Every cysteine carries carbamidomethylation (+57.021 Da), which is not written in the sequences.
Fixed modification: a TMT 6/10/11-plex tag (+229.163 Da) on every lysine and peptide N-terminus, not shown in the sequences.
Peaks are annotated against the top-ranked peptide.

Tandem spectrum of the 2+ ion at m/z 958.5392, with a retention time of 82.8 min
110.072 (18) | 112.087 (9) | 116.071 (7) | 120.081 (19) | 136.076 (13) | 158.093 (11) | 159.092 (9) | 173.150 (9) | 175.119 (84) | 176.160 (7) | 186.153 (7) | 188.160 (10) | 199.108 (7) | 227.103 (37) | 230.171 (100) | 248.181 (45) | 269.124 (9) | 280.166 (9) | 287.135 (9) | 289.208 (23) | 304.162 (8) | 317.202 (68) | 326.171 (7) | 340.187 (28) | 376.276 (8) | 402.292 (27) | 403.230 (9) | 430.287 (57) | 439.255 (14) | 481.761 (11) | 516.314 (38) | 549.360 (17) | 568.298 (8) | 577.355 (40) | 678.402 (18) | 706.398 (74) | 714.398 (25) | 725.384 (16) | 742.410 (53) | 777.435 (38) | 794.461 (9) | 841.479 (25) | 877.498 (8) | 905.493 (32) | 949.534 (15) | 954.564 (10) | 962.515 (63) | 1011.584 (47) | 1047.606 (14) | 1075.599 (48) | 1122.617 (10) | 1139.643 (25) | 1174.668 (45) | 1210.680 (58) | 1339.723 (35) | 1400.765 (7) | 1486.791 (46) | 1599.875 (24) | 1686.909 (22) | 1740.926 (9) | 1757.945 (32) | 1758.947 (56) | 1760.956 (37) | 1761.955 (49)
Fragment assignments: tag ion = 230.171, y1 = 175.119, b4 = 706.398, b1 = 317.202, b7 = 962.515, y11 = 1210.680, b2 = 430.287, y6 = 742.410, b8 = 1075.599, y9 = 1011.584, y13 = 1486.791, b9 = 1174.668, b3 = 577.355, y4 = 516.314, b5 = 777.435, internal PE = 227.103, y12 = 1339.723, b6 = 905.493, internal PEI = 340.187, a2 = 402.292, y10 = 1139.643, y7 = 841.479, y14 = 1599.875, a1 = 289.208, imm F = 120.081, a4 = 678.402, a3 = 549.360, y6-NH3 = 725.384, prec-H2O++ = 949.534, internal IVPE = 439.255, a8 = 1047.606, y1-NH3 = 158.093, y10-NH3 = 1122.617, y8 = 954.564, y3 = 403.230, imm R-NH3 = 112.087, y2-NH3 = 287.135, a6 = 877.498, internal PEIVE = 568.298, y2 = 304.162, internal VPE = 326.171, b11 = 1400.765, internal PE-CO = 199.108
Top hit: SLFEAQGIVPEIVER, firm, 99%
Calculated monoisotopic mass: 1915.0618 Da | Cleavages seen: 13 of 14 | Precursor neutral mass: 1915.064 Da

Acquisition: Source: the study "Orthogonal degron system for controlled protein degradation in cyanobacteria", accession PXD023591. Organism of origin: Synechococcus elongatus PCC 7942 = FACHB-805. Digestion was done with trypsin.